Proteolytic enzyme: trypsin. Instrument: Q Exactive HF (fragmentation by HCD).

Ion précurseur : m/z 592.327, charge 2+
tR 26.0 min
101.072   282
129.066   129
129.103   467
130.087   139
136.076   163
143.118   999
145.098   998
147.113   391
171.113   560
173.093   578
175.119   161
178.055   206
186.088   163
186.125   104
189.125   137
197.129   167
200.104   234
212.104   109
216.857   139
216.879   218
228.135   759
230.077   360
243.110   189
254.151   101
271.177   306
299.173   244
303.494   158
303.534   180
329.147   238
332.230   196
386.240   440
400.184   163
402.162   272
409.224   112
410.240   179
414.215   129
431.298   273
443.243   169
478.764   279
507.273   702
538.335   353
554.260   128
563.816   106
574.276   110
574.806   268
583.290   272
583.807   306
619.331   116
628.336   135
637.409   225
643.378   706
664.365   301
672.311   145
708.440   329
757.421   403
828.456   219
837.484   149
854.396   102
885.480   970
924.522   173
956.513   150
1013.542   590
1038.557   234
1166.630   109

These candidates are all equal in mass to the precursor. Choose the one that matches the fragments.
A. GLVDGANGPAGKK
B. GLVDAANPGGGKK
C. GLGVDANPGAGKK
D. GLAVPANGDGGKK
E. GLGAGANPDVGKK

Choice E (GLGAGANPDVGKK). Looking at matched b and y ions, we get 6 for A, 6 for B, 9 for C, 6 for D and 16 for E.

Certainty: secure
Peak annotations:
147.11	y_1
332.23	y_3
431.30	y_4
643.38	y_6
757.42	y_7
828.46	y_8
885.48	y_9
443.24	y_9++
956.51	y_10
478.76	y_10++
1013.54	y_11
507.27	y_11++
563.82	y_12++
171.11	b_2
228.14	b_3
299.17	b_4
129.10	y_1-H2O
130.09	y_1-NH3
409.22	b_6-H2O
143.12	a_2
271.18	a_4
583.81	precursor-NH3++
101.07	int GA-CO
129.07	int GA
186.09	int AN
186.13	int GK
200.10	int AGA
212.10	int NP
243.11	int GAN